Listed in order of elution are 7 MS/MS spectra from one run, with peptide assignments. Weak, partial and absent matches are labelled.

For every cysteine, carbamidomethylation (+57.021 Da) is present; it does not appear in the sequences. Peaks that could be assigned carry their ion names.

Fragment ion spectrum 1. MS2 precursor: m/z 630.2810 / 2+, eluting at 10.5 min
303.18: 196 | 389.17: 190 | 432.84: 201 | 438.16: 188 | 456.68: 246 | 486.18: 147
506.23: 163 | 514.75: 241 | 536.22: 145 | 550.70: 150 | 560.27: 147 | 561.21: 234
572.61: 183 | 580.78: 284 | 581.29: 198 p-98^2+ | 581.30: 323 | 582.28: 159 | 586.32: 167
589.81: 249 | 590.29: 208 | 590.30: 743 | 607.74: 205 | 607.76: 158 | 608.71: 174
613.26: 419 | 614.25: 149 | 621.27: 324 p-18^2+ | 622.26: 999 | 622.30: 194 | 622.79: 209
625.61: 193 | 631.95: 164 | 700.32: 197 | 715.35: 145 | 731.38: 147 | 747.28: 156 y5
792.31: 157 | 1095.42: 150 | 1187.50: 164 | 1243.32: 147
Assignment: RENLNSY[Phospho]QR
Match confidence: 0.40
Other possibilities: RENLNS[Phospho]YQR, probability 0.20; something else, probability 0.40
Neutral mass: 1258.547 Da

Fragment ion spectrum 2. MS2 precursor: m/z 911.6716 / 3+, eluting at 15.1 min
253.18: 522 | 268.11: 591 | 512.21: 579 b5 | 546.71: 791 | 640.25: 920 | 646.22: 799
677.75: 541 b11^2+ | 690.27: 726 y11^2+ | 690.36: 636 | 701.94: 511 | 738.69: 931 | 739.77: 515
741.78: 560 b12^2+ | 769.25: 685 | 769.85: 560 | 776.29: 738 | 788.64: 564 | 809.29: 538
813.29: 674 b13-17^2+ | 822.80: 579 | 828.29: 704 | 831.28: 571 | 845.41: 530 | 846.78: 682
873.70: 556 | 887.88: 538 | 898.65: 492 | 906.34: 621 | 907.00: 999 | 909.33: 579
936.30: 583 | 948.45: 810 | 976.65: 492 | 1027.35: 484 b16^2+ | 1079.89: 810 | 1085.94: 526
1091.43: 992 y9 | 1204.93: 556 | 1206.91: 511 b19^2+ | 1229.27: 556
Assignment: SHTGERPY[Phospho]ACDQCPY[Phospho]ACAQSSK
Match confidence: 0.75
Other possibilities: S[Phospho]HTGERPYACDQCPY[Phospho]ACAQSSK, probability 0.10; something else, probability 0.15
Neutral mass: 2731.993 Da

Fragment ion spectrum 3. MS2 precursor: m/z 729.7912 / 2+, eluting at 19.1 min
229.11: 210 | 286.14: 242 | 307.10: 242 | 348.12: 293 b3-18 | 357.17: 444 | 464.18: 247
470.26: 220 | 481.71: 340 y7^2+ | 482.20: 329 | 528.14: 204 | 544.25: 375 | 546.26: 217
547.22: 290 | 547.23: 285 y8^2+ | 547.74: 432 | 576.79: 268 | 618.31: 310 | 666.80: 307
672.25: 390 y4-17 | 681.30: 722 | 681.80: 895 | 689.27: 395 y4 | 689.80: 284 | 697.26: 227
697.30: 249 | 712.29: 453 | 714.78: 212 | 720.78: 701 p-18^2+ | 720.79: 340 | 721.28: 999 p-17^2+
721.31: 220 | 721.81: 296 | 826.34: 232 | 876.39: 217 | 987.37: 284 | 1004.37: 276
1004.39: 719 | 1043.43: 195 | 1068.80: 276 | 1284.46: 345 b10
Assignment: YSDMSSVY[Phospho]RDR
Match confidence: 0.90
Other possibilities: none in contention
Molecular formula: C57H88N17O24PS
Calculated monoisotopic mass: 1457.5646 Da
Matched intensity: 26%
Backbone bonds with an ion: 4 of 10
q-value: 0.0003
Neutral mass: 1457.568 Da
Order not shown by the fragments: Y1-D3, S5-V7, Y8-D10

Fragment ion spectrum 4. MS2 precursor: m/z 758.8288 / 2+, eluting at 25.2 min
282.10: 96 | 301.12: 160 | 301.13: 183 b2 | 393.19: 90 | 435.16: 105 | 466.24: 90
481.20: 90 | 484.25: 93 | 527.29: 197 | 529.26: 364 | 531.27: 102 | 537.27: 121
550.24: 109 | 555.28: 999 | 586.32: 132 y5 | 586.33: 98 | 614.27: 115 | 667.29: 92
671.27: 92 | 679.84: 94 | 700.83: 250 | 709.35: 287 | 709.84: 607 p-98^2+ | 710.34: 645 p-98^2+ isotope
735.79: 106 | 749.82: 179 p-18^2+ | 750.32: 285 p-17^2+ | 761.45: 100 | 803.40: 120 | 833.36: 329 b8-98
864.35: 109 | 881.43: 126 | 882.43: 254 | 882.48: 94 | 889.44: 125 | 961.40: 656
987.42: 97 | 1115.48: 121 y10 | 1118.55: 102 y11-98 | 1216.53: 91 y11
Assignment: HYTFASGS[Phospho]PDNIK
Match confidence: 0.55
Other possibilities: HYTFAS[Phospho]GSPDNIK, probability 0.30; something else, probability 0.15
Neutral mass: 1515.643 Da

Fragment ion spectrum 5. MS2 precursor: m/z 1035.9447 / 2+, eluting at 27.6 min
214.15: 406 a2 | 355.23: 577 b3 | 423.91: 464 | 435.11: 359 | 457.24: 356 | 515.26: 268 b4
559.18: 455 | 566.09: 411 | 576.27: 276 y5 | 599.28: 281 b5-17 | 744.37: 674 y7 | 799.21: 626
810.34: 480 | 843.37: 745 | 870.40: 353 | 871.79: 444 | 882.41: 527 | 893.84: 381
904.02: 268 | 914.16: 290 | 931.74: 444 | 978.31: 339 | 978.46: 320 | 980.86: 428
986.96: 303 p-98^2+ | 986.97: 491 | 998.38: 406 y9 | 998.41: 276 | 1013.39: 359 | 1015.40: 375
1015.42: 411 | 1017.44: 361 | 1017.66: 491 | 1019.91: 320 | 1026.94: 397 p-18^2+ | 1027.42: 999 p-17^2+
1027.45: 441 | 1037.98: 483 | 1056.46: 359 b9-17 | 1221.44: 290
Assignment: QLLCTNEDVSS[Phospho]PASADQR
Match confidence: 0.80
Other possibilities: QLLCTNEDVS[Phospho]SPASADQR, probability 0.10
Neutral mass: 2069.875 Da

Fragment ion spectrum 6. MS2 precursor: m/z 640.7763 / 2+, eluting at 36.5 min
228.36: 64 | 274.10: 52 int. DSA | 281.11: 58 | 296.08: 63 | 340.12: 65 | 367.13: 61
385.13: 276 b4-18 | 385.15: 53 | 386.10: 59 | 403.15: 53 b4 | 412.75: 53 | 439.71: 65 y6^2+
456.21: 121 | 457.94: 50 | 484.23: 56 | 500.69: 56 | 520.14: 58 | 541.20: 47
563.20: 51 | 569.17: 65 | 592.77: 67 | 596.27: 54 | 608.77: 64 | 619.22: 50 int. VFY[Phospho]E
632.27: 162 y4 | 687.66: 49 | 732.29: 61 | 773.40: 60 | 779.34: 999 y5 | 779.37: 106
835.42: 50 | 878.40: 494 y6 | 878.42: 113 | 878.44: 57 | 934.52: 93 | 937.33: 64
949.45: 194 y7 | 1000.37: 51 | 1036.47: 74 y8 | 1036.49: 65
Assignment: EDSAVFY[Phospho]ELK
Match confidence: 0.99
Other possibilities: none in contention
Molecular formula: C55H82N11O22P
Calculated monoisotopic mass: 1279.5374 Da
Matched intensity: 56%
Backbone bonds with an ion: 5 of 9
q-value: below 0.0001
Neutral mass: 1279.538 Da
Order not shown by the fragments: E1-D2, Y7-K10

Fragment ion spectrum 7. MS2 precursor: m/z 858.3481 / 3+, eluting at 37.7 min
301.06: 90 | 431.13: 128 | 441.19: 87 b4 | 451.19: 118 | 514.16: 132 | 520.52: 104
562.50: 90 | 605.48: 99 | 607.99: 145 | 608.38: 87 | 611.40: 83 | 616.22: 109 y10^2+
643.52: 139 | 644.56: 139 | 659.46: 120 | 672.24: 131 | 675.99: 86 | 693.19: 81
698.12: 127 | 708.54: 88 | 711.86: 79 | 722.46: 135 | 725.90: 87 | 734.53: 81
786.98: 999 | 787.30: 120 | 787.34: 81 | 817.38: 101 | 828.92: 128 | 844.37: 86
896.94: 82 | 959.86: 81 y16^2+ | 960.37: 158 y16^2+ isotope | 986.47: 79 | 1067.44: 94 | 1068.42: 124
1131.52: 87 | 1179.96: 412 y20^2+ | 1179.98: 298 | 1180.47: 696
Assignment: DVPEDVAQEMVESGY[Phospho]VCEGDHK
Match confidence: 0.50
Other possibilities: DVPEDVAQEMVES[Phospho]GYVCEGDHK, probability 0.05; something else, probability 0.45
Neutral mass: 2572.022 Da

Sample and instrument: Sampled organism(s): Homo sapiens. The sample: strain: HEK293T; material: cell lysate; extract: TiO2 phosphopeptide enrichment. The proteins underwent trypsin digestion.